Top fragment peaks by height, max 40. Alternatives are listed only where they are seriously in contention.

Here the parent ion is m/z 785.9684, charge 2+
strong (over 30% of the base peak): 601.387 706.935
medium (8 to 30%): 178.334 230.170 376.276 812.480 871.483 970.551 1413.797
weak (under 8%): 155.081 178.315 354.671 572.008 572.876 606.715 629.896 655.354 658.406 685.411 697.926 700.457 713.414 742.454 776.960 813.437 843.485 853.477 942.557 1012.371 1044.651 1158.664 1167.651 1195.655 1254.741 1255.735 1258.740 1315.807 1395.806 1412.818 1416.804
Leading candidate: SAPGGGSK[+229.1629]VPQK[+229.1629] (confidence 0.99)
Modified residues: a TMT 6/10/11-plex tag on K8 and a TMT 6/10/11-plex tag on K12 | Error: -1.4 ppm | Matched intensity: 77% | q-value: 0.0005 | Precursor neutral mass: 1569.922 Da | Order not fixed by the main ion series: S7-K8, P10-Q11
Annotation:
- 706.94: y10 2+
- 601.39: y3
- 970.55: b9
- 230.17: whole tag
- 871.48: b8
- 376.28: y1
- 942.56: a9
- 700.46: y4
- 742.45: y11 2+
- 776.96: precursor-H2O 2+
- 629.90: y8 2+
- 713.41: int(PGGGSK[+229.1629])
- 843.49: a8
- 1315.81: y9
- 572.88: y6 2+
- 1195.66: b11
- 853.48: b8-H2O
- 658.41: y9 2+
- 697.93: y10-H2O 2+
- 155.08: int(PG)

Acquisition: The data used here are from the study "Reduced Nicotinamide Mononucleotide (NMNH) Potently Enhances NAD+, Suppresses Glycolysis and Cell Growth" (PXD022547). The material is from Homo sapiens. Conditions of this sample: material: cultured cells. The proteins were cleaved with trypsin. For these measurements the instrument was Orbitrap Fusion Lumos and fragmentation was done by HCD.